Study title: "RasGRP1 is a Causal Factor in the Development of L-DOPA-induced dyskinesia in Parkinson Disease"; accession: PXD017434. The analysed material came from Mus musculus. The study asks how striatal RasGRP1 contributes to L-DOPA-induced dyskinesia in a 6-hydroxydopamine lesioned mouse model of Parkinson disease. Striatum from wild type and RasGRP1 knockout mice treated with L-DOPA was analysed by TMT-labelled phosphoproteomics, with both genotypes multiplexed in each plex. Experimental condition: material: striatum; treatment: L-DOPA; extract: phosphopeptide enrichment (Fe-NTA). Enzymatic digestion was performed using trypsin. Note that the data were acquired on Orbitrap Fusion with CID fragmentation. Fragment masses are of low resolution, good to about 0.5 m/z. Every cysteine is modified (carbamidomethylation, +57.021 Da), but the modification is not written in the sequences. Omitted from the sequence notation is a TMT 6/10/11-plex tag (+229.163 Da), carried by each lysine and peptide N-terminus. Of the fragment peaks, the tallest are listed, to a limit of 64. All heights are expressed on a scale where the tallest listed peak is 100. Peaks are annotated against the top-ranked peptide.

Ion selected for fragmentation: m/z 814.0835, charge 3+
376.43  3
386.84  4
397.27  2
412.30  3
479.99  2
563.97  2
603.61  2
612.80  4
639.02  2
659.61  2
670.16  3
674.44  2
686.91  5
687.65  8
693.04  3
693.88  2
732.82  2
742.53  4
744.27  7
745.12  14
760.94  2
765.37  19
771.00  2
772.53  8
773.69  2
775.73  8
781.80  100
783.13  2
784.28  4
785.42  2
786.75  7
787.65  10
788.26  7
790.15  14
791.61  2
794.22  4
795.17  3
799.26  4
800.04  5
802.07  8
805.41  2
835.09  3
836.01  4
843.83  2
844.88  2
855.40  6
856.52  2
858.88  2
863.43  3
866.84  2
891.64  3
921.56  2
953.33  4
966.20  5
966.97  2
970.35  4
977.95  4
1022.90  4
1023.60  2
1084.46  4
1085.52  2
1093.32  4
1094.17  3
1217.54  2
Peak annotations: b2-H3PO4 at 412.30, b9-H3PO4^2+ at 563.97, y10^2+ at 686.91, y5 at 772.53, y5 isotope at 773.69, prec-H3PO4^3+ at 781.80, y12^2+ at 802.07, b7-H3PO4 at 855.40, b7-H3PO4 isotope at 856.52, b7 at 953.33, y16^2+ at 966.20, b8-H3PO4 at 970.35
Likeliest peptide: S(+79.97)IGAAEDDRPYLAPPAMK
Assignment confidence: secure, 99%
Matched intensity: 42%; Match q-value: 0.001; Source protein: SH3 and multiple ankyrin repeat domains protein 1 (Shank1, D3YZU1); Location: 898-915; Organism: Mus musculus; Neutral mass: 2439.229 Da; Stretches of unproven order: S1-I2, G3-E6, R9-A13, P14-K18